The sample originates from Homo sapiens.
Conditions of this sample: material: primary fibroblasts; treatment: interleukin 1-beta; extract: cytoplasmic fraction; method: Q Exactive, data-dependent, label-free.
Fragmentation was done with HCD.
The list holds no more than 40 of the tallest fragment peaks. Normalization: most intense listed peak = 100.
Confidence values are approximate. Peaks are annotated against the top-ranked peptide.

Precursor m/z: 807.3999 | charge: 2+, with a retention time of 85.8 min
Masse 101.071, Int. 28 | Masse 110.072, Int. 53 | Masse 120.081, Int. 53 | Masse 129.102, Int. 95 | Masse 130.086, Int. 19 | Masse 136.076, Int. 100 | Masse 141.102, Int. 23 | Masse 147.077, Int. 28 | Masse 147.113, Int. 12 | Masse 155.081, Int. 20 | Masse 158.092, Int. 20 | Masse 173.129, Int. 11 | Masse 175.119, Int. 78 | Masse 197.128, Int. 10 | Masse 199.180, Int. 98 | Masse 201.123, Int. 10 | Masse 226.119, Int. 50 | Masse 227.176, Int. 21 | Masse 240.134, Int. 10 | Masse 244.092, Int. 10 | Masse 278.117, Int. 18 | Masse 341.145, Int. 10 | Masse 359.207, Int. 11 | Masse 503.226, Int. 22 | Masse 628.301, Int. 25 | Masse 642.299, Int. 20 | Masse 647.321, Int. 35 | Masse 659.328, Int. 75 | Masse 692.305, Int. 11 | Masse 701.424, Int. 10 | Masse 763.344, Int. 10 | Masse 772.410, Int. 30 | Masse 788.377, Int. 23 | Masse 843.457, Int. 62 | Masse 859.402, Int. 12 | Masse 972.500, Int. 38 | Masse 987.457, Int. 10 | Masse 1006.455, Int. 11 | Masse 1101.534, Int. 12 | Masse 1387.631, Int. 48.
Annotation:
* 147.077 = y1
* 278.117 = y2
* 503.226 = y4
* 659.328 = y5
* 772.410 = y6
* 843.457 = y7
* 972.500 = y8
* 1101.534 = y9
* 1387.631 = y13
* 227.176 = b2
* 642.299 = b7
* 628.301 = y11-H2O++
* 199.180 = a2
* 101.071 = Q immonium
Leading candidate: LLGGGDEEAIRPQMQ
Chance of being right: 0.99
Modifications: none; Calculated monoisotopic mass: 1612.7879 Da; Protein match: Endothelin-converting enzyme 1 (ECE1, P42892); Residues: 291-305; Organism: Homo sapiens; Neutral mass: 1612.785 Da